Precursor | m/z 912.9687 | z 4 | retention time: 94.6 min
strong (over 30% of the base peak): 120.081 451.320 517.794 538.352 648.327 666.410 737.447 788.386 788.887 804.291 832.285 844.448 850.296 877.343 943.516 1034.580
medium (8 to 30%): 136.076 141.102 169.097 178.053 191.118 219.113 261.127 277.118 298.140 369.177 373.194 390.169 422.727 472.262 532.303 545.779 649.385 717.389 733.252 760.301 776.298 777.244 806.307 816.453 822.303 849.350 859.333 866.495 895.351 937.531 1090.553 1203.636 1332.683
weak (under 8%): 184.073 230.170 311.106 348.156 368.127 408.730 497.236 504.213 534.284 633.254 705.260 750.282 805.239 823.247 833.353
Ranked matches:
1. [+304.2071]-DNNPVVM[+15.9949]LENELM[+15.9949]YGVAFELPAEAQSK[+304.2071] 99%
Theoretical neutral mass: 3647.8348 Da | Error: +3.0 ppm | Protein's organism: Mus musculus | Order not fixed by the main ion series: D1-N2, P4-V5, N10-L20
Assigned peaks:
b3: 648.327
y7: 1034.580
y2: 538.352
y1: 451.320
b5: 844.448
b6: 943.516
y7++: 517.794
y3: 666.410
Imm-F: 120.081
y4: 737.447
int(PA): 169.097
int(PAE): 298.140
b7: 1090.553
y5: 866.495
Imm-Y: 136.076
a5: 816.453
int(PAEA): 369.177
int(FE): 277.118
int(PA-CO): 141.102
b9: 1332.683
int(AF): 219.113
int(AF-CO): 191.118
b8: 1203.636
y3-NH3: 649.385
y6: 937.531
int(M[+15.9949]LE): 390.169
int(M[+15.9949]L): 261.127
b2: 534.284
int(PAEAQ): 497.236
int(M[+15.9949]LEN): 504.213
int(M[+15.9949]YG): 368.127
int(AFE): 348.156
int(M[+15.9949]Y): 311.106

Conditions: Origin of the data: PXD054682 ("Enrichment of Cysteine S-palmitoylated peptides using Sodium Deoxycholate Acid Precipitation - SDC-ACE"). Organisms in this study: Acyrthosiphon pisum and Mus musculus. Sample details: material: tissue membrane protein fraction (pooled TMT mix of six tissues); tmt channels: kidney, heart, brain, liver, brown adipose tissue, white adipose tissue (2 replicates each), tissue mixture; extract: SDC-ACE enriched de-palmitoylated peptides; method: TMTpro labelling, high pH RP fractionation, Orbitrap Exploris 480, HCD; fraction: high pH fraction 05. The protease used was trypsin. The experiment used HCD for fragmentation.